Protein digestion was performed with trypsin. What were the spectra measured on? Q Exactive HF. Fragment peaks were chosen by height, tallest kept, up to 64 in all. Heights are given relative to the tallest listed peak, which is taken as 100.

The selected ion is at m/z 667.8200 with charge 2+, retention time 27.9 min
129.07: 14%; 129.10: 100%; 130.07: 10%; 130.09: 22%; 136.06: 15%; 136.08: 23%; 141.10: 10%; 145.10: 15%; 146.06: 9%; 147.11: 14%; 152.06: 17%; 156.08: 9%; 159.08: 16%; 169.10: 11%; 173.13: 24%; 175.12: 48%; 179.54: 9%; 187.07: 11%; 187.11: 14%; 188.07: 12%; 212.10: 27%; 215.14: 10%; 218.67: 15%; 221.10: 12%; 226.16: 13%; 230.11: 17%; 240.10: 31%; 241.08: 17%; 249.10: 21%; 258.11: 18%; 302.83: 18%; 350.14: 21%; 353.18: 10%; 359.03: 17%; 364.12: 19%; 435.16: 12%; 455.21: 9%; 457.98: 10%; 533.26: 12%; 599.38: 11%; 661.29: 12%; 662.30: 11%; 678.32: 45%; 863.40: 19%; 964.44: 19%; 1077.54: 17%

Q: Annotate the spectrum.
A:
m/z 175.12: y1 +R
m/z 678.32: y5
m/z 863.40: y7 +GQ
m/z 964.44: y8 +T
m/z 1077.54: y9 +I
m/z 258.11: b2 +QE
m/z 661.29: y5-17
m/z 240.10: b2-18
m/z 241.08: b2-17
m/z 353.18: b3-18
m/z 455.21: b4-17
m/z 230.11: a2
m/z 136.08: imm(Y)

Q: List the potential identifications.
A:
  QEITGQPYQDR, probability 99%

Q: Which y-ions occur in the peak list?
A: y1, y5, y7, y8 and y9.

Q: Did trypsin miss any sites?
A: None.

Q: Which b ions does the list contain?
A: b2.